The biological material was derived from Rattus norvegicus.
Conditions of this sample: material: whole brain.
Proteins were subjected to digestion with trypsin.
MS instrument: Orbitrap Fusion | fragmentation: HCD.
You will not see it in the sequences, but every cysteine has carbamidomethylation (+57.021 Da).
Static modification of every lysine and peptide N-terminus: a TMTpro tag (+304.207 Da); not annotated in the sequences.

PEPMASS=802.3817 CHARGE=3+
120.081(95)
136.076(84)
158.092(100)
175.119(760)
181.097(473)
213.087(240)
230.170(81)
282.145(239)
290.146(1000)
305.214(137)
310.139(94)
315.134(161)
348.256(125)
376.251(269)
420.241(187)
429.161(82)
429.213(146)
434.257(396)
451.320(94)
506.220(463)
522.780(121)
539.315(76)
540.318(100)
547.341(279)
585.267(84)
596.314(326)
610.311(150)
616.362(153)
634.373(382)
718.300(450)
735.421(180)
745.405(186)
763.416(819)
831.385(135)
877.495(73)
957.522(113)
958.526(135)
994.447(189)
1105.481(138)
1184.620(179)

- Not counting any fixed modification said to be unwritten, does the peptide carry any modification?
  Yes. Modification entry: oxidation on M6.

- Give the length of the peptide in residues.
  Residues: 17.

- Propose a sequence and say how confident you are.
  ELSEPM(ox)EFQYLPDTDDR [strong, 90%]

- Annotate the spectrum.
  * 175.119 = y(1)
* 290.146 = y(2)
* 506.220 = y(4)
* 718.300 = y(6)
* 831.385 = y(7)
* 994.447 = y(8)
* 434.257 = b(1)
* 547.341 = b(2)
* 634.373 = b(3)
* 763.416 = b(4)
* 158.092 = y(1)-NH3
* 1105.481 = y(9)-NH3
* 616.362 = b(3)-H2O
* 745.405 = b(4)-H2O
* 735.421 = a(4)
* 213.087 = internal-PD
* 429.161 = internal-PDTD
* 120.081 = Imm-F
* 136.076 = Imm-Y
* 305.214 = tag ion

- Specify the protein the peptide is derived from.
  Transcription factor p65 (Rela, Q7TQN4), residues 279 to 295.

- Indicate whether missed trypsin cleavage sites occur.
  No missed cleavages.

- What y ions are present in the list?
  y1, y2, y4, y6, y7 and y8.